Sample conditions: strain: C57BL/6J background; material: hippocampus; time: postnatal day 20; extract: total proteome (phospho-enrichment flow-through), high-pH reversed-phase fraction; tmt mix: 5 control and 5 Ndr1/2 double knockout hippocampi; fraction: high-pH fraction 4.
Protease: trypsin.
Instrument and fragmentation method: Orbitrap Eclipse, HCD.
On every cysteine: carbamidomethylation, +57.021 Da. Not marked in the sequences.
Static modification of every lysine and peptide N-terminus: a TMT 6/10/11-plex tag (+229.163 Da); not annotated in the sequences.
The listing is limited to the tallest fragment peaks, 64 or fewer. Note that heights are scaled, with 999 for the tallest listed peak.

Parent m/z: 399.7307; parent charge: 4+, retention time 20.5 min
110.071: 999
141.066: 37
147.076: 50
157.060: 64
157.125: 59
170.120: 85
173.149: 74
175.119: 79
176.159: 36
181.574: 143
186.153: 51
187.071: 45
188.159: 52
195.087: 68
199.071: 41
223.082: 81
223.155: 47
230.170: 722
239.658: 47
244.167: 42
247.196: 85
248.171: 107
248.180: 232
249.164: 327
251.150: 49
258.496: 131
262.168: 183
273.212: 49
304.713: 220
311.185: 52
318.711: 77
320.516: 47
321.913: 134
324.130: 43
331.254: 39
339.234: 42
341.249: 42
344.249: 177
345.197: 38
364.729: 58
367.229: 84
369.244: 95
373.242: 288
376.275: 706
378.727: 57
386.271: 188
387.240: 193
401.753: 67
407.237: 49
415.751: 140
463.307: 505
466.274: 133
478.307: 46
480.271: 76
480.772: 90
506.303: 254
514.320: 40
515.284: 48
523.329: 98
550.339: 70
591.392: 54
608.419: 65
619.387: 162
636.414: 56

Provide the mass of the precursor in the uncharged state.
(m/z − 1.00728) × 4 = 1594.894 Da.

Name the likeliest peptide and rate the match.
{"RHIHGESSSK": "99%"}

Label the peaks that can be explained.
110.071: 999 imm H
141.066: 37 n/a
147.076: 50 n/a
157.060: 64 n/a
157.125: 59 n/a
170.120: 85 n/a
173.149: 74 n/a
175.119: 79 n/a
176.159: 36 n/a
181.574: 143 n/a
186.153: 51 n/a
187.071: 45 internal GE
188.159: 52 n/a
195.087: 68 internal HG
199.071: 41 n/a
223.082: 81 n/a
223.155: 47 y2-H2O(2+)
230.170: 722 whole tag
239.658: 47 n/a
244.167: 42 n/a
247.196: 85 n/a
248.171: 107 n/a
248.180: 232 n/a
249.164: 327 n/a
251.150: 49 internal HI
258.496: 131 b4(3+)
262.168: 183 b2(2+)
273.212: 49 n/a
304.713: 220 n/a
311.185: 52 n/a
318.711: 77 b3(2+)
320.516: 47 b6(3+)
321.913: 134 n/a
324.130: 43 internal HGE
331.254: 39 n/a
339.234: 42 n/a
341.249: 42 n/a
344.249: 177 n/a
345.197: 38 n/a
364.729: 58 n/a
367.229: 84 n/a
369.244: 95 n/a
373.242: 288 n/a
376.275: 706 y1
378.727: 57 b4-NH3(2+)
386.271: 188 b1
387.240: 193 b4(2+)
401.753: 67 n/a
407.237: 49 b5-NH3(2+)
415.751: 140 b5(2+)
463.307: 505 y2
466.274: 133 n/a
478.307: 46 n/a
480.271: 76 b6(2+)
480.772: 90 b6(2+) M+1
506.303: 254 b2-NH3
514.320: 40 n/a
515.284: 48 n/a
523.329: 98 b2
550.339: 70 y3
591.392: 54 n/a
608.419: 65 a3
619.387: 162 b3-NH3
636.414: 56 b3

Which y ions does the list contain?
y1, y2 and y3.